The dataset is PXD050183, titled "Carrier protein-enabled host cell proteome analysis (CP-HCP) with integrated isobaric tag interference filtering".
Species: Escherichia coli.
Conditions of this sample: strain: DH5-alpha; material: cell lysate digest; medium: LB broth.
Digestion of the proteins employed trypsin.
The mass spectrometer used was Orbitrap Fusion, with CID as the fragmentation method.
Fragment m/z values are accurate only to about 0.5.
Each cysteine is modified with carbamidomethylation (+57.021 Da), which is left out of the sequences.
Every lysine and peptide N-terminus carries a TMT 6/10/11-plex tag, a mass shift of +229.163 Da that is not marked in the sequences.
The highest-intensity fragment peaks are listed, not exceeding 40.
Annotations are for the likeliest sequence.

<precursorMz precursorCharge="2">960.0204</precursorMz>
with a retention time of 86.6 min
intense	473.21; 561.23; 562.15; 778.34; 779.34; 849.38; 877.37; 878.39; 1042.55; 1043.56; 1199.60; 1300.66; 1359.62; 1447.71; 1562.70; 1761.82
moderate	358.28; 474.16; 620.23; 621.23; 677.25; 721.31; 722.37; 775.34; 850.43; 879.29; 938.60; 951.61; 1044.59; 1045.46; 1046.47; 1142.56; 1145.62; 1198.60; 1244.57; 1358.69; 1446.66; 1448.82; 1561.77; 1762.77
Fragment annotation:
561.23: y_5+
775.34: y_7+ +VD
1042.55: y_10+ +PAV
1198.60: y_12+ +GV
1446.66: y_14+ +FT
1561.77: y_15+ +D
358.28: b_1+ +Q
473.21: b_2+ +D
620.23: b_3+ +F
721.31: b_4+ +T
778.34: b_5+ +G
877.37: b_6+ +V
1358.69: b_11+
849.38: a_6+
474.16: b_2+ isotope
Proposed peptides:
- QDFTGVPAVVDLAAMR - 99%
Mods: only the fixed ones
Precursor error: +4.0 ppm
Explained intensity: 39%
Cleavages seen: 8 of 15
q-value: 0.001
Protein match: Aconitate hydratase A (acnA, P25516)
Specificity: one end was not made by the enzyme
Order not fixed by the main ion series: P7-V9, V10-D11, L12-R16